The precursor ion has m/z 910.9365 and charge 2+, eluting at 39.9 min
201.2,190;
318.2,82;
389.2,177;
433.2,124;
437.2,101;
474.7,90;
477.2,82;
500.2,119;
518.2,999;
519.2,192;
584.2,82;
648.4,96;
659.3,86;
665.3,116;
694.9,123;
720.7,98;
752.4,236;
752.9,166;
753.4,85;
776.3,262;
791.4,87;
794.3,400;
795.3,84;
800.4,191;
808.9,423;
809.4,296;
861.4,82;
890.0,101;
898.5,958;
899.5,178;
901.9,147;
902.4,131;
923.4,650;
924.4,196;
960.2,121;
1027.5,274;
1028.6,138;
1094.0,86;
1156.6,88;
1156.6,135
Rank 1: STEAEFEEPRVIDLW - confident, 99%
Formula: C82H121N19O28 | Monoisotopic mass: 1819.8628 Da | Precursor error: -2.4 ppm | Bond coverage: 7 of 14 | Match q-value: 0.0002 | Source protein: Alpha-2-macroglobulin receptor-associated protein (LRPAP1, P30533) | Taxon: Homo sapiens | Measured neutral mass: 1819.858 Da
Interpreted peaks: [(518.2, "b5"), (898.5, "y7"), (923.4, "b8"), (808.9, "b14(2+)"), (794.3, "b7"), (1027.5, "y8"), (776.3, "b7-H2O"), (752.4, "y12(2+) or b13(2+)"), (924.4, "b8 iso1"), (519.2, "b5 iso1"), (899.5, "y7 iso1"), (389.2, "b4"), (901.9, "precursor-H2O(2+)"), (1028.6, "y8 iso1"), (1156.6, "y9"), (433.2, "y3"), (694.9, "b12(2+)"), (500.2, "b5-H2O"), (665.3, "b6"), (795.3, "b7 iso1"), (318.2, "b3 or y2")]

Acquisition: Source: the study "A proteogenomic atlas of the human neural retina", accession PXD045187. The sample is from Homo sapiens. Cleaved with chymotrypsin. Measured on timsTOF Pro 2. Fragment tolerance: 0.5 m/z.